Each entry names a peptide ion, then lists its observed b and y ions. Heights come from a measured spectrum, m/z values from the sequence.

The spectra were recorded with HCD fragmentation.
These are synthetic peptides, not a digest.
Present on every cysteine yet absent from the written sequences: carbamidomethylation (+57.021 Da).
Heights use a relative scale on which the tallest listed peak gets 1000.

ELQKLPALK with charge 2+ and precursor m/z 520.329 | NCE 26
mz = 147.113 | height = 615 | label = y1
mz = 243.134 | height = 219 | label = b2
mz = 260.197 | height = 209 | label = y2
mz = 331.234 | height = 76 | label = y3
mz = 335.237 | height = 11 | label = y6^2
mz = 371.193 | height = 157 | label = b3
mz = 399.266 | height = 408 | label = y7^2
mz = 428.287 | height = 1000 | label = y4
mz = 455.808 | height = 401 | label = y8^2
mz = 499.287 | height = 127 | label = b4
mz = 541.371 | height = 668 | label = y5
mz = 612.372 | height = 296 | label = b5
mz = 669.466 | height = 834 | label = y6
mz = 709.424 | height = 18 | label = b6
mz = 780.461 | height = 346 | label = b7
mz = 797.524 | height = 664 | label = y7
mz = 893.545 | height = 361 | label = b8

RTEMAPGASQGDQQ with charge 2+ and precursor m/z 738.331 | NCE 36
mz = 147.076 | height = 302 | label = y1
mz = 258.156 | height = 30 | label = b2
mz = 275.135 | height = 80 | label = y2
mz = 372.179 | height = 19 | label = b7^2
mz = 387.199 | height = 225 | label = b3
mz = 390.162 | height = 17 | label = y3
mz = 407.697 | height = 21 | label = b8^2
mz = 447.183 | height = 39 | label = y4
mz = 451.213 | height = 13 | label = b9^2
mz = 518.239 | height = 351 | label = b4
mz = 543.753 | height = 23 | label = b11^2
mz = 575.242 | height = 32 | label = y5
mz = 589.276 | height = 1000 | label = b5
mz = 601.267 | height = 6 | label = b12^2
mz = 662.274 | height = 35 | label = y6
mz = 686.329 | height = 32 | label = b6
mz = 733.311 | height = 7 | label = y7
mz = 743.350 | height = 211 | label = b7
mz = 790.333 | height = 10 | label = y8
mz = 814.388 | height = 315 | label = b8
mz = 887.385 | height = 178 | label = y9
mz = 901.420 | height = 181 | label = b9
mz = 958.422 | height = 12 | label = y10
mz = 1029.478 | height = 172 | label = b10
mz = 1086.500 | height = 90 | label = b11
mz = 1201.527 | height = 392 | label = b12
mz = 1329.585 | height = 57 | label = b13

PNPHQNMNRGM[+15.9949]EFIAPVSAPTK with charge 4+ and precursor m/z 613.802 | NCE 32
mz = 147.113 | height = 192 | label = y1
mz = 212.103 | height = 224 | label = b2
mz = 345.213 | height = 522 | label = y3
mz = 350.205 | height = 577 | label = y7^2
mz = 385.724 | height = 67 | label = y8^2
mz = 416.250 | height = 97 | label = y4
mz = 446.215 | height = 49 | label = b4
mz = 474.872 | height = 267 | label = b12^3
mz = 503.282 | height = 447 | label = y5
mz = 523.894 | height = 109 | label = b13^3
mz = 545.254 | height = 31 | label = b9^2
mz = 573.765 | height = 29 | label = b10^2
mz = 574.273 | height = 48 | label = b5
mz = 602.351 | height = 235 | label = y6
mz = 647.282 | height = 73 | label = b11^2
mz = 699.404 | height = 1000 | label = y7
mz = 703.332 | height = 31 | label = b19^3
mz = 711.804 | height = 601 | label = b12^2
mz = 715.351 | height = 36 | label = y19^3
mz = 747.702 | height = 43 | label = y20^3
mz = 770.441 | height = 267 | label = y8
mz = 785.338 | height = 667 | label = b13^2
mz = 841.880 | height = 232 | label = b14^2
mz = 877.398 | height = 156 | label = b15^2
mz = 883.525 | height = 49 | label = y9

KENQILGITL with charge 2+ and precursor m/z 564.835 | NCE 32
mz = 132.102 | height = 405 | label = y1
mz = 233.150 | height = 1000 | label = y2
mz = 392.222 | height = 32 | label = b7^2
mz = 499.287 | height = 104 | label = b9^2
mz = 613.330 | height = 112 | label = b5
mz = 726.414 | height = 155 | label = b6
mz = 783.436 | height = 383 | label = b7
mz = 896.520 | height = 535 | label = b8
mz = 997.568 | height = 119 | label = b9

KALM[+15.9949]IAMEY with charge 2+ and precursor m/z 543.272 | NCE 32
mz = 182.081 | height = 1000 | label = y1
mz = 200.139 | height = 10 | label = b2
mz = 230.633 | height = 16 | label = b4^2
mz = 287.175 | height = 27 | label = b5^2
mz = 311.124 | height = 71 | label = y2
mz = 313.223 | height = 48 | label = b3
mz = 322.694 | height = 103 | label = b6^2
mz = 442.164 | height = 23 | label = y3
mz = 460.259 | height = 109 | label = b4
mz = 573.343 | height = 279 | label = b5
mz = 644.380 | height = 404 | label = b6
mz = 775.420 | height = 431 | label = b7
mz = 904.463 | height = 283 | label = b8

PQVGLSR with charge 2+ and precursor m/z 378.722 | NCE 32
mz = 175.119 | height = 492 | label = y1
mz = 226.119 | height = 568 | label = b2
mz = 262.151 | height = 76 | label = y2
mz = 325.187 | height = 102 | label = b3
mz = 330.195 | height = 30 | label = y6^2
mz = 375.235 | height = 59 | label = y3
mz = 432.257 | height = 516 | label = y4
mz = 531.325 | height = 1000 | label = y5
mz = 659.383 | height = 550 | label = y6